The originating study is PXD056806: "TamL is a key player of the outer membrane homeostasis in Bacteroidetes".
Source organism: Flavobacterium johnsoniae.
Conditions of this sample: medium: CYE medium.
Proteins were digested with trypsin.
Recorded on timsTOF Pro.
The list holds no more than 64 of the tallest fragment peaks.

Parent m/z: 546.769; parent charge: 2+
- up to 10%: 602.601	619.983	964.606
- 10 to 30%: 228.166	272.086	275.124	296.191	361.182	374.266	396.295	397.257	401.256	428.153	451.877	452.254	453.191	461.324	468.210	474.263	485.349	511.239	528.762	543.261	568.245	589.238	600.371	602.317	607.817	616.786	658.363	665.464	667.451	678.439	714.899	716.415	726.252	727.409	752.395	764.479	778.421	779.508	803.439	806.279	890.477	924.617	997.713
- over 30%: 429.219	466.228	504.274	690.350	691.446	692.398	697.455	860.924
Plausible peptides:
1. DSSLWTIDR 99%
PTMs: none; Molecular formula: C47H73N13O17; Calculated monoisotopic mass: 1091.5247 Da; Organism: Flavobacterium johnsoniae; Precursor neutral mass: 1091.523 Da; Residues whose order the peaks leave open: D1-S2, T6-R9
Fragment matches:
| m/z | ion |
|---|---|
| 272.086 | b3-H2O |
| 504.274 | y4 |
| 690.350 | y5 |
| 803.439 | y6 |
| 890.477 | y7 |